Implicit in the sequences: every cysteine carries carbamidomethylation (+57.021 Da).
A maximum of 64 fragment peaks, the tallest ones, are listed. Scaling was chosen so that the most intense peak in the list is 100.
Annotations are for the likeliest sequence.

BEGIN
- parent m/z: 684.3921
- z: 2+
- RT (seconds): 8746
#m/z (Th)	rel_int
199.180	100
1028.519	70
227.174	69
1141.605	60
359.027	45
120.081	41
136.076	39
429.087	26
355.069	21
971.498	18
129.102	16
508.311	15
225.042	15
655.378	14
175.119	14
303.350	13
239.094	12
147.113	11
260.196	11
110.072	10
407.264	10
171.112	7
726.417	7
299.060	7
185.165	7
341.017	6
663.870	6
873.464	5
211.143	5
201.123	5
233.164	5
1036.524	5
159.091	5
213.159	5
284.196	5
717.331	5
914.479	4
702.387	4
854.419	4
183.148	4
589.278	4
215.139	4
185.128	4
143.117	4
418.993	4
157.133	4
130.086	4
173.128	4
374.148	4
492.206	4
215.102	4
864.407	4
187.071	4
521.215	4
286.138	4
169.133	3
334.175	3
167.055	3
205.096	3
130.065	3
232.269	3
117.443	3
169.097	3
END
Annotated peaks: imm F = 120.081; y(1)-H2O = 129.102; y(1)-NH3 = 130.086; int IG-CO = 143.117; y(1) = 147.113; int IG = 171.112; a(2) = 199.180; b(2) = 227.174; y(2) = 260.196; int IIG = 284.196; y(3) = 407.264; y(4) = 508.311; y(5) = 655.378; y(6) = 726.417; y(8) = 914.479; y(9) = 971.498; y(10) = 1028.519; y(11) = 1141.605
Peptide call: IIIGGGMAFTFLK - almost certain
Mods: none
Monoisotopic mass: 1366.7683 Da
Explained intensity: 57%
Backbone bonds with an ion: 10 of 12
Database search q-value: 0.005
Precursor neutral mass: 1366.770 Da
Order not shown by the fragments: G6-M7

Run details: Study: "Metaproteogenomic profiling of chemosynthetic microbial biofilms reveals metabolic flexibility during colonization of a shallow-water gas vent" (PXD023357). The sample: organism: microbial mat metagenome (Epsilon- and Gammaproteobacteria); material: filamentous microbial biofilm; setting: shallow-water marine gas vent, about 3 m depth; extract: total protein, Laemmli buffer and urea, in-gel trypsin digest; method: label-free nanoLC-MS/MS, C18, Q Exactive HF, data-dependent acquisition. For digestion, trypsin was used.